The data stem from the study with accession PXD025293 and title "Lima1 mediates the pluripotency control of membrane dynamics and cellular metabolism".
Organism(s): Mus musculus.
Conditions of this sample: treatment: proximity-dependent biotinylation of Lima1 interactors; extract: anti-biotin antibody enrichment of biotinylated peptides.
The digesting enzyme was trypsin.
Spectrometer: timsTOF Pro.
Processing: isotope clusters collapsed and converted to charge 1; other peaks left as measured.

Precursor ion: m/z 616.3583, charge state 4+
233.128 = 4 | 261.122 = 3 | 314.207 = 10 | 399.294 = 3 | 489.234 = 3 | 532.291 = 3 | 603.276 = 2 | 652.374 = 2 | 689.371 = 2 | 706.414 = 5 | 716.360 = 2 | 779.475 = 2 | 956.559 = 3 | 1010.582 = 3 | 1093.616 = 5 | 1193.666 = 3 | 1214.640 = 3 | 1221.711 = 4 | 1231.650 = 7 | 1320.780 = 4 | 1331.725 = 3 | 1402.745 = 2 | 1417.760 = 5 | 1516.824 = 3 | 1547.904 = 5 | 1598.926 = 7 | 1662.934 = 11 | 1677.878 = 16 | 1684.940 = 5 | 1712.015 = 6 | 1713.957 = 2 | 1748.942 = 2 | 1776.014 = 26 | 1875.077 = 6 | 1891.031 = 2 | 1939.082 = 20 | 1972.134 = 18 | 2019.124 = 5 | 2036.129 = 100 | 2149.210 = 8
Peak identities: 706.414 is y6, 956.559 is y8 +LH, 1093.616 is y9 +H, 1221.711 is y10 +K, 1320.780 is y11 +V, 1547.904 is y13 +NL, 1662.934 is y14 +D, 1776.014 is y15 +L, 1939.082 is y16 +Y, 2036.129 is y17 +P, 2149.210 is y18 +I, 314.207 is b3 +SLL, 779.475 is y7-CH4SO, 652.374 is y11-NH3(2+), 1598.926 is y14-CH4SO, 1712.015 is y15-CH4SO, 1875.077 is y16-CH4SO, 1972.134 is y17-CH4SO, 233.128 is internal PY-CO, 261.122 is internal PY, 489.234 is internal PYLD, 603.276 is internal PYLDN, 716.360 is internal PYLDNL
Proposed sequence: SLLIPYLDNLVKHLHSIM[Oxidation]VLK 0.99
Mods: oxidation on M18 | Theoretical neutral mass: 2461.4131 Da | Precursor mass error: -3.6 ppm | Source protein: Importin-5 (Ipo5, Q8BKC5) | Precursor neutral mass: 2461.404 Da | Residues the ladder does not order: S1-L3, N9-L10, L14-H15, S16-K21